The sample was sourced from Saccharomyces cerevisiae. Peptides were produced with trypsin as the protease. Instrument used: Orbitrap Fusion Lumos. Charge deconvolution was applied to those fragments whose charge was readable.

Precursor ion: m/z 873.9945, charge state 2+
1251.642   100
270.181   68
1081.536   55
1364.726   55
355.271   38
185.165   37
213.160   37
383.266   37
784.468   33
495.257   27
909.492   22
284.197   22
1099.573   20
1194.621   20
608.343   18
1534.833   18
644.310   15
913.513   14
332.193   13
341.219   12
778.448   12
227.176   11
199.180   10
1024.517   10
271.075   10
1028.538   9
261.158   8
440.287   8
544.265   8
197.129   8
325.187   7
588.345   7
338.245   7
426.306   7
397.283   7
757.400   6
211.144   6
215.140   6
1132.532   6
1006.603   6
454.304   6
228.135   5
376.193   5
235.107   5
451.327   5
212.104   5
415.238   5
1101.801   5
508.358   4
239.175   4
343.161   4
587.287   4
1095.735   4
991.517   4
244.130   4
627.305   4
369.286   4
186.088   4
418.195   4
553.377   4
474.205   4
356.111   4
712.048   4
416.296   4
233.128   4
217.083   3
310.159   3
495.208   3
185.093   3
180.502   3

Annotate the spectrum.
261.158 y2 +NK
332.193 y3 +A
495.257 y4 +Y
608.343 y5 +L
778.448 y7 +GL
909.492 y8 +M
1024.517 y9 +D
1081.536 y10 +G
1194.621 y11 +L
1251.642 y12 +G
1364.726 y13 +I
1534.833 y15 +GI
213.160 b2 +VI
270.181 b3 +G
383.266 b4 +I
553.377 b6 +IG
244.130 y2-NH3
185.165 a2
355.271 a4
186.088 int AN
199.180 int II-CO
227.176 int II
228.135 int GLG
235.107 int YA
284.197 int IGI
341.219 int GIIG
343.161 int GLGD
397.283 int IGII
415.238 int MGLL

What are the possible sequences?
{"VIGIIGLGDMGLLYANK": 0.99}

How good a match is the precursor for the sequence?
That is an error of -0.3 ppm, since the calculated m/z is 873.9948.

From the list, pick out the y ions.
y2, y3, y4, y5, y7, y8, y9, y10, y11, y12, y13 and y15.

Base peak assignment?
The peak at m/z 1251.642 is y12: the last 12 residues (GLGDMGLLYANK), charge 1+.

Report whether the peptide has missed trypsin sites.
Missed sites: 0.